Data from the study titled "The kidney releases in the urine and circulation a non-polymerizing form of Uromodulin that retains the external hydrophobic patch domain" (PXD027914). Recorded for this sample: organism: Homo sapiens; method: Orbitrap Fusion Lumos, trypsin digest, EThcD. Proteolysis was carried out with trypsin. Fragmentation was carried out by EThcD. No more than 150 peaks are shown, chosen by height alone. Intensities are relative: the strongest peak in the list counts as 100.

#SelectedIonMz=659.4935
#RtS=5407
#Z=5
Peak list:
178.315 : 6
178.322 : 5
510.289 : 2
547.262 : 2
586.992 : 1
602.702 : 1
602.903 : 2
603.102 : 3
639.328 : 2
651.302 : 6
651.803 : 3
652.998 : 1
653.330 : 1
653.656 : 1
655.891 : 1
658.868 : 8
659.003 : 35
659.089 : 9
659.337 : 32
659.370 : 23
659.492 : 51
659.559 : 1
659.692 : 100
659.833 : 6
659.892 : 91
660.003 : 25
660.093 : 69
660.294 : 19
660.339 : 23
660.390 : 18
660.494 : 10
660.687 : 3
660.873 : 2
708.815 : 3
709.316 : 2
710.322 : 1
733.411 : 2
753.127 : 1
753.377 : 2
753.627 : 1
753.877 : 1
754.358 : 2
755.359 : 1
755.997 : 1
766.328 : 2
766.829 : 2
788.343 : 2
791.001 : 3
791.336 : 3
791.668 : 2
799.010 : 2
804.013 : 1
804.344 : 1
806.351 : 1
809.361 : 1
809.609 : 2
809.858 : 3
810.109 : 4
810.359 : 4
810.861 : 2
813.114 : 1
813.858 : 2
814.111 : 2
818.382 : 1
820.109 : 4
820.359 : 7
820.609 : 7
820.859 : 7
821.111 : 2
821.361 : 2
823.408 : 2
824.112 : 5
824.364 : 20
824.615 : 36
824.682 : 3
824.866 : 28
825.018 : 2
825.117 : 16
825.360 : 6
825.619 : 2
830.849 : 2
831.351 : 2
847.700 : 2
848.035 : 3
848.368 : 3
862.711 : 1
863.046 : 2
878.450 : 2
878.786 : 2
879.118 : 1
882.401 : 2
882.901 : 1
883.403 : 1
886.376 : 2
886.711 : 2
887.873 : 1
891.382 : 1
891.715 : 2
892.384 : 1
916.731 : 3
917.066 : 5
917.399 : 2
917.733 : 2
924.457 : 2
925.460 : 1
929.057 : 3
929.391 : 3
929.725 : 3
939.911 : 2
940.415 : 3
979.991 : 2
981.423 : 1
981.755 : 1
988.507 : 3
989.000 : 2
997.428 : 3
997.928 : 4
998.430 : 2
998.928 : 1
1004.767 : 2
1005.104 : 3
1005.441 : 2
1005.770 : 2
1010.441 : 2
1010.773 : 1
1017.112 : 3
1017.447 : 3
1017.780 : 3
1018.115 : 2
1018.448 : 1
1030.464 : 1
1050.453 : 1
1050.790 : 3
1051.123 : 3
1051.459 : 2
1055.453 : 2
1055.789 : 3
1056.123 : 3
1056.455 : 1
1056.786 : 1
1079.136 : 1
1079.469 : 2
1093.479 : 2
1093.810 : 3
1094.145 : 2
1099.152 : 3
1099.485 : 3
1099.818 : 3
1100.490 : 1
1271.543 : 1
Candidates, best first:
#1 GAHAREDFEDRDDENWLC[Carbamidomethyl]HTLYFPGDK, probability 99%
Calculated mass: 3292.4268 Da
Share of listed intensity explained: 50%
Residues whose order the peaks leave open: G1-A2, A4-R5, D10-R11, W16-H19, T20-Y22, F23-G25
Peak labels: c5 510.289, z5 547.262, c6 639.328, c11++ 651.302, c11++ 13C 651.803, parent-H2O^5 655.891, parent^5 659.492, parent^5 13C 659.692, parent^5 13C2 659.892, parent^5 13C3 660.093, c12++ 708.815, c12++ 13C 709.316, c7 754.358, c7 13C 755.359, c13++ 766.328, c13++ 13C 766.829, c19+++ 791.001, c19+++ 13C 791.336, c19+++ 13C2 791.668, y19+++ 804.013, y19+++ 13C 804.344, parent++++ 824.112, c14++ 830.849, c14++ 13C 831.351, z20+++ 847.700, z20+++ 13C 848.035, z20+++ 13C2 848.368, z14++ 882.401, z14++ 13C 882.901, z14++ 13C2 883.403, c15++ 887.873, y21+++ 891.382, y21+++ 13C 891.715, c22+++ 916.731, c22+++ 13C 917.066, c22+++ 13C2 917.399, c22+++ 13C3 917.733, z8 924.457, z8+H 925.460, z22+++ 929.057, z22+++ 13C 929.391, z22+++ 13C2 929.725, z15++ 939.911, z15++ 13C 940.415, z16++ 997.428, z16++ 13C 997.928, z16++ 13C2 998.430, z16++ 13C3 998.928, z24+++ 1004.767, z24+++ 13C 1005.104, z24+++ 13C2 1005.441, z24+++ 13C3 1005.770, c25+++ 1017.112, c25+++ 13C 1017.447, c25+++ 13C2 1017.780, c25+++ 13C3 1018.115, c9 1030.464, z25+++ 1050.453, z25+++ 13C 1050.790, z25+++ 13C2 1051.123, z25+++ 13C3 1051.459, c26+++ 1055.453, c26+++ 13C 1055.789, c26+++ 13C2 1056.123, c26+++ 13C3 1056.455